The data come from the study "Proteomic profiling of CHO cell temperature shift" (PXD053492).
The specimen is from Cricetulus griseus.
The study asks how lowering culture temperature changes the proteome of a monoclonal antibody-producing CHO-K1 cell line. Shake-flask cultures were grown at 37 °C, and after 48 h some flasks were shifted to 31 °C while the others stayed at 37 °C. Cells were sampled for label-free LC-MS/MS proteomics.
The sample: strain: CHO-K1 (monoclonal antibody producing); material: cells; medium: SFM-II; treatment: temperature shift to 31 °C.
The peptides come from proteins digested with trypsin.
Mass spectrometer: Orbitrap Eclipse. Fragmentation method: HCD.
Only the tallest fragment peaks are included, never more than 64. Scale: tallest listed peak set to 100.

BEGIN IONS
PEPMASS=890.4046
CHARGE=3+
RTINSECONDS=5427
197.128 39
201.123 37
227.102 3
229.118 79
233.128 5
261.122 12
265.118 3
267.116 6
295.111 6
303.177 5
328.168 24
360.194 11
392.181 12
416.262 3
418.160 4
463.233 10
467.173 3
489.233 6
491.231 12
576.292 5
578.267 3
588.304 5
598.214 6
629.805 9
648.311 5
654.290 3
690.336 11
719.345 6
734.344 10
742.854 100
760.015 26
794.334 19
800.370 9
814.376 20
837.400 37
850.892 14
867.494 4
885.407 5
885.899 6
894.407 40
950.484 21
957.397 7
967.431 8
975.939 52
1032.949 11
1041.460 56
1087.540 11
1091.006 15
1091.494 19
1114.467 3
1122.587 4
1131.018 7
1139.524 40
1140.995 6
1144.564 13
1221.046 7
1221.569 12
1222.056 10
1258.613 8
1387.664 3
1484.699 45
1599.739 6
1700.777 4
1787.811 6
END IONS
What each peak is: y2 = 303.18, y3 = 416.26, y4 = 576.29, y5 = 690.34, y6 = 837.40, y7 = 950.48, y8 = 1087.54, y9 = 1144.56, y10 = 1258.61, y10 2+ = 629.81, y11 = 1387.66, y12 = 1484.70, y12 2+ = 742.85, y13 = 1599.74, y13 2+ = 800.37, y14 = 1700.78, y14 2+ = 850.89, y15 = 1787.81, y15 2+ = 894.41, y16 2+ = 975.94, y17 2+ = 1041.46, y18 2+ = 1091.01, y19 2+ = 1139.52, y19 3+ = 760.02, y20 2+ = 1221.05, y20 3+ = 814.38, b2 = 229.12, b3 = 392.18, b4 = 489.23, b5 = 588.30, b6 = 719.35, y12-NH3 2+ = 734.34, y15-H2O 2+ = 885.41, y15-NH3 2+ = 885.90, y16-NH3 2+ = 967.43, y17-NH3 2+ = 1032.95, y19-NH3 2+ = 1131.02, a2 = 201.12, internal PV = 197.13, internal PE = 227.10, internal YP-CO = 233.13, internal YP = 261.12, internal MY-CO = 267.12, internal MY = 295.11, internal PVM = 328.17, internal YPV = 360.19, internal YSTD = 467.17, internal YPVM = 491.23, internal PVMYS = 578.27, internal PENGHI = 648.31
Proposed peptide: VEYPVMYSTDPENGHIFNC[Carbamidomethyl]IQR
Reliability: very high, 99%
Theoretical neutral mass: 2668.2050 Da
Matched intensity: 89%
Bond coverage: 19 of 21
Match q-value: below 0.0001
Precursor neutral mass: 2668.192 Da
Order taken from the database: V1-E2, Q21-R22